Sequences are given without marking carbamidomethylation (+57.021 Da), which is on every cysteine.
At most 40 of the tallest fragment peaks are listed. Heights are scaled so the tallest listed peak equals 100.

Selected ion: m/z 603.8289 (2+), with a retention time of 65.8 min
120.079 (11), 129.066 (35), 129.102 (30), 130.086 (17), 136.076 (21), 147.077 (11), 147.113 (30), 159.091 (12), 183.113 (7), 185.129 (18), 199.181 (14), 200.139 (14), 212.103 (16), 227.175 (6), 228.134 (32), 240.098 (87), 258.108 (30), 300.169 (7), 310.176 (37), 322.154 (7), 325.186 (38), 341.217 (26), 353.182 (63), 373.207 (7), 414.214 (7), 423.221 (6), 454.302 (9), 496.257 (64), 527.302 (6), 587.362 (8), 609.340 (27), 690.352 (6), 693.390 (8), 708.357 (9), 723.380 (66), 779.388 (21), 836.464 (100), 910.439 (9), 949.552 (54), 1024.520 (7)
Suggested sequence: EQILNIWYK (prob. 99%)
Modified residues: none | Chemical formula: C58H87N13O15 | Monoisotopic mass: 1205.6445 Da | Mass error: -1.0 ppm | Bonds covered: 7 of 8 | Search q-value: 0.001 | Protein: GTP-binding protein, putative (PF3D7_1462300, Q8IKL1) | Position in protein: 732-740 | Organism: Plasmodium falciparum | Residues whose order the peaks leave open: E1-Q2
Peaks accounted for: 836.464 -> y6+, 240.098 -> b2-H2O+, 723.380 -> y5+, 496.257 -> y3+, 353.182 -> b3-H2O+, 949.552 -> y7+, 310.176 -> y2+, 228.134 -> internal LN, 147.113 -> y1+, 258.108 -> b2+, 129.102 -> y1-H2O+, 609.340 -> y4+, 341.217 -> internal ILN, 136.076 -> imm Y, 130.086 -> y1-NH3+, 199.181 -> internal IL-CO, 200.139 -> internal LN-CO, 159.091 -> imm W, 454.302 -> internal ILNI, 693.390 -> b6-H2O+, 414.214 -> internal NIW, 300.169 -> internal IW, 227.175 -> internal IL, 527.302 -> internal LNIW

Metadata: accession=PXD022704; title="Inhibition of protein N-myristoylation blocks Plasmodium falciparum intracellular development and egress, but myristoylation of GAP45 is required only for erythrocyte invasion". The sample was obtained from Plasmodium falciparum 3D7. Saponin-lysed parasites; YnMyr-labelled proteins clicked to AzTB biotin, neutravidin-enriched, reduced, alkylated, on-bead trypsin digested, StageTip desalted; nanoLC C18 50 cm, Q Exactive DDA HCD, label-free quantification. Digest: trypsin. The experiment used Q Exactive as its mass spectrometer.